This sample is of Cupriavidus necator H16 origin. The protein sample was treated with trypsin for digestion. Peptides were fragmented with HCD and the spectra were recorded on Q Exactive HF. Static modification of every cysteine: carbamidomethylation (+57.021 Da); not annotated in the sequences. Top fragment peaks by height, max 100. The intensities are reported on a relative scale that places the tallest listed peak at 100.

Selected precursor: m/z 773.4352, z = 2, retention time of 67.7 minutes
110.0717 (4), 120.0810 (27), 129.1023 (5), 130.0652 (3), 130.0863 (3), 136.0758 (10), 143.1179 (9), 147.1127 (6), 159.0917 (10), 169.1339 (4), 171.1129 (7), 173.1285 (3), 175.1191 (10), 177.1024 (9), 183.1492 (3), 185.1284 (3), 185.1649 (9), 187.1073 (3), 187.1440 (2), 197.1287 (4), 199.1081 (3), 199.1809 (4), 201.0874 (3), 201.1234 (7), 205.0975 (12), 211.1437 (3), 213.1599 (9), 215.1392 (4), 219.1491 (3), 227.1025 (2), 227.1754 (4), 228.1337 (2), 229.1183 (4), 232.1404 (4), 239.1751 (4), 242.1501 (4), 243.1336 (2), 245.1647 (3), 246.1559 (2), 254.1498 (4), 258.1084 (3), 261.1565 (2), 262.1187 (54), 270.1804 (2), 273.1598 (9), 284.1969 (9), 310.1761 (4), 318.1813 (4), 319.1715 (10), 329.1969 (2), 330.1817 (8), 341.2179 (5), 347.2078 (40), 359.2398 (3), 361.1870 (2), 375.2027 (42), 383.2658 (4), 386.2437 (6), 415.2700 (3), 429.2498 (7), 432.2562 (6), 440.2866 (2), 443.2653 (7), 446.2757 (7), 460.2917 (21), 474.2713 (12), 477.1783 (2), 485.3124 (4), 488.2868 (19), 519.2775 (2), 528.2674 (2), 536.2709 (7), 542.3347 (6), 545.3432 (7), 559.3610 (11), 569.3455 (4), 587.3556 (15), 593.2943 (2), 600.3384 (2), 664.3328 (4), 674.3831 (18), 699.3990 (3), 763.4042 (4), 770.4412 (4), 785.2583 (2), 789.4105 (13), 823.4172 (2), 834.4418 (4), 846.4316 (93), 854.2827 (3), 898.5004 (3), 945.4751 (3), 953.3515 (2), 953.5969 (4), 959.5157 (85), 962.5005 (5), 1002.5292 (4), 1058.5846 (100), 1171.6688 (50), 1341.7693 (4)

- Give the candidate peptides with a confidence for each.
  GFGLIVIGDEILSGR
Match confidence: near certain, 99%

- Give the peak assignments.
  175.1191 is y1 | 232.1404 is y2 | 319.1715 is y3 | 432.2562 is y4 | 545.3432 is y5 | 674.3831 is y6 | 789.4105 is y7 | 846.4316 is y8 | 959.5157 is y9 | 1058.5846 is y10 | 1171.6688 is y11 | 1341.7693 is y13 | 205.0975 is b2 | 262.1187 is b3 | 375.2027 is b4 | 488.2868 is b5 | 587.3556 is b6 | 569.3455 is b6-H2O | 177.1024 is a2 | 347.2078 is a4 | 460.2917 is a5 | 559.3610 is a6 | 143.1179 is int GL-CO | 171.1129 is int GL | 173.1285 is int LS-CO | 185.1649 is int IV-CO | 199.1809 is int LI-CO | 201.1234 is int LS | 213.1599 is int IV | 215.1392 is int EI-CO | 227.1754 is int LI | 243.1336 is int EI | 270.1804 is int VIG | 284.1969 is int GLI | 318.1813 is int FGL | 383.2658 is int GLIV | 120.0810 is imm F

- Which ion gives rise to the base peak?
  Peak at m/z 1058.5846, assigned y10: the last 10 residues (VIGDEILSGR), charge 1+.

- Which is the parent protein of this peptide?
  Competence/damage-inducible protein A (H16_A2337, Q0K988), residues 2 to 16.